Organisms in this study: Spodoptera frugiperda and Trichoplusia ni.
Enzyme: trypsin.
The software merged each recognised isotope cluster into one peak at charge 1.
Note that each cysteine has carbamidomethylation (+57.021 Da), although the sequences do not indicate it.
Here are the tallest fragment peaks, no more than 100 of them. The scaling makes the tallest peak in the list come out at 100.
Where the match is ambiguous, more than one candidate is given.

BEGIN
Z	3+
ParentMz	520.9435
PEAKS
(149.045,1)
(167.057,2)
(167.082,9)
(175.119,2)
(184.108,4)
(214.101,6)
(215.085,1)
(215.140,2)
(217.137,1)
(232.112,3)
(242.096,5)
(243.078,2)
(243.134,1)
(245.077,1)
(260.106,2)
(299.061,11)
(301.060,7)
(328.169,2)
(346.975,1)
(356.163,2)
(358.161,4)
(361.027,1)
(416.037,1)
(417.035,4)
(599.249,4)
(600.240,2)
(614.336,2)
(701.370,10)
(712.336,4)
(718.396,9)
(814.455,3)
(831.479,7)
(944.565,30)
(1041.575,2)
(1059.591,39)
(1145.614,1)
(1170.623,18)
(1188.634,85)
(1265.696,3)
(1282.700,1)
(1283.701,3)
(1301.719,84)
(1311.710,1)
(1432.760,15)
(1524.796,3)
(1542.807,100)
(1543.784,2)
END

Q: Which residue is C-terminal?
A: The residue is arginine (R).

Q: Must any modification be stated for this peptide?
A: None.

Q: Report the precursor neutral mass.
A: (m/z − 1.00728) × 3 = 1559.809 Da.

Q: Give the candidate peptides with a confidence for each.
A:
1) QMIEDLISSVNRR (confidence 99%)

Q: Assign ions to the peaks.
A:
y1	175.12
IE-CO internal	215.14
a2	232.11
b2-H2O	242.10
b2-NH3	243.08
IE internal	243.13
ED internal	245.08
b2	260.11
b3-NH3	356.16
IED internal	358.16
b5-H2O	599.25
b5-NH3	600.24
y5-NH3	614.34
y6-NH3	701.37
b6-H2O	712.34
y6	718.40
y7-NH3	814.46
y7	831.48
y8	944.57
y9-H2O	1041.58
y9	1059.59
y10-H2O	1170.62
y10	1188.63
y11-H2O	1283.70
y11	1301.72
y12	1432.76

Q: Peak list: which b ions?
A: b2.

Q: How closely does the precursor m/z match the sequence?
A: Using the theoretical m/z of 520.9436, one obtains an error of -0.2 ppm.

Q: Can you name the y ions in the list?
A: y1, y6, y7, y8, y9, y10, y11 and y12.

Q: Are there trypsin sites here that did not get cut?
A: missed=1; after R12.